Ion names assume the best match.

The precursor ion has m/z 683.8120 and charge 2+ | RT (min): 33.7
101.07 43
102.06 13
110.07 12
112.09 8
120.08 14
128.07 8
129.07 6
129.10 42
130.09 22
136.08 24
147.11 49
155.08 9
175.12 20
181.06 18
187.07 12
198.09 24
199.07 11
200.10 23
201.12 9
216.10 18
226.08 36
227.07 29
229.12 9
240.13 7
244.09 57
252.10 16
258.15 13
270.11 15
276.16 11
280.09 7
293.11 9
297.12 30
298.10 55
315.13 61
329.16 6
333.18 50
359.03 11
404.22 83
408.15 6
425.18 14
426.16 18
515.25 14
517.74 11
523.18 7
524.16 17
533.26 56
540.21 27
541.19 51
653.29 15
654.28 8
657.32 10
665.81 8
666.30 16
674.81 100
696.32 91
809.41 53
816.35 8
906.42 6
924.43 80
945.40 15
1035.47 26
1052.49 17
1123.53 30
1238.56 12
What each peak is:
| m/z | ion |
|---|---|
| 147.11 | y1 |
| 276.16 | y2 |
| 333.18 | y3 |
| 404.22 | y4 |
| 533.26 | y5 |
| 696.32 | y6 |
| 809.41 | y7 |
| 924.43 | y8 |
| 1052.49 | y9 |
| 1123.53 | y10 |
| 1238.56 | y11 |
| 244.09 | b2 |
| 315.13 | b3 |
| 129.10 | y1-H2O |
| 130.09 | y1-NH3 |
| 258.15 | y2-H2O |
| 515.25 | y5-H2O |
| 906.42 | y8-H2O |
| 1035.47 | y9-NH3 |
| 517.74 | y9-H2O²⁺ |
| 226.08 | b2-H2O |
| 227.07 | b2-NH3 |
| 297.12 | b3-H2O |
| 298.10 | b3-NH3 |
| 425.18 | b4-H2O |
| 426.16 | b4-NH3 |
| 540.21 | b5-H2O |
| 541.19 | b5-NH3 |
| 653.29 | b6-H2O |
| 816.35 | b7-H2O |
| 945.40 | b8-H2O |
| 101.07 | a1 |
| 216.10 | a2 |
| 674.81 | precursor-H2O²⁺ |
| 129.07 | int(AG) |
| 187.07 | int(DA) |
| 200.10 | int(AQ) |
| 201.12 | int(DL-CO) |
| 229.12 | int(DL) |
| 293.11 | int(YE) |
| 102.06 | immonium E |
| 136.08 | immonium Y |
Rank 1: QDAQDLYEAGEK
Probability correct: 99%
Modified residues: none; Formula: C57H87N15O24; Precursor mass error: +3.4 ppm; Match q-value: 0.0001; Species: Homo sapiens

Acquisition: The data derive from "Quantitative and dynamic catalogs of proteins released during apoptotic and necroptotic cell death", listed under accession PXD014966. In terms of species, the sample is from Homo sapiens. Recorded for this sample: time: 7 h; method: label-free. enzyme=trypsin. Note that fragmentation was by HCD.